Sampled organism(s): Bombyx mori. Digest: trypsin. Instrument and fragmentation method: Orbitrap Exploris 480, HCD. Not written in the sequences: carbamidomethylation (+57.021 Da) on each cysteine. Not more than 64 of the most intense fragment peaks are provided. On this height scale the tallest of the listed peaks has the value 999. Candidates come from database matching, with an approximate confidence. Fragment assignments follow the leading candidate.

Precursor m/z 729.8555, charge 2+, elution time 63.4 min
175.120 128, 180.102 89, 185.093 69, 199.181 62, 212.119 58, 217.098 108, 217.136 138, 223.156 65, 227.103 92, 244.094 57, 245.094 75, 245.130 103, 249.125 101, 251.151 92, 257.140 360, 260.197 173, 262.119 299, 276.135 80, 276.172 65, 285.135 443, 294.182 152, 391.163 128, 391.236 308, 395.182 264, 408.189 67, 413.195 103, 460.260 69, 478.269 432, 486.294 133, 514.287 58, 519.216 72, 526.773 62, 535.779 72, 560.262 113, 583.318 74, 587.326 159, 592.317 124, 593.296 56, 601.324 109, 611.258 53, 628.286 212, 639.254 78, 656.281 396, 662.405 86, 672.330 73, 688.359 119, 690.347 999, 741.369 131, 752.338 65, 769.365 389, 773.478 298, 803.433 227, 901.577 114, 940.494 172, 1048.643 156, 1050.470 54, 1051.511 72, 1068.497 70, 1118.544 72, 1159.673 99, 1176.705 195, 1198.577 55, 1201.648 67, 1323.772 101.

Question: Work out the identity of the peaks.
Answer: y6 = 690.347, y4 = 478.269, b5 = 656.281, b6 = 769.365, y3 = 391.236, b2 = 262.119, y7 = 803.433, a5 = 628.286, y8 = 940.494, y2 = 294.182, internal PF-CO = 217.136, a6 = 741.369, b3 = 391.163, internal PF = 245.130, internal HI = 251.151, b5-NH3 = 639.254, b2-NH3 = 245.094, y6-H2O = 672.330, y9-NH3 = 1051.511, b4 = 519.216, y4-H2O = 460.260, internal SP = 185.093, y2-H2O = 276.172, b6-NH3 = 752.338, internal HI-CO = 223.156, internal NE = 244.094, y5 = 593.296, b9-H2O = 1050.470

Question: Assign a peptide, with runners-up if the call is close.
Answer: FNEQHIPDSPFK (prob. 0.99)

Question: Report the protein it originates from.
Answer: Filamin-A (A0A8R2R4G3), residues 591 to 602 (not unique: other genes encoding it, 4).

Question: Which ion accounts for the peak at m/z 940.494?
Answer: m/z 940.494, ion y8, the last 8 residues (HIPDSPFK), charge 1+.

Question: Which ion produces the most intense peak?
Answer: The peak at m/z 690.347 belongs to y6, i.e. the last 6 residues (PDSPFK), charge 1+.

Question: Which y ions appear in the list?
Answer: y2, y3, y4, y5, y6, y7 and y8.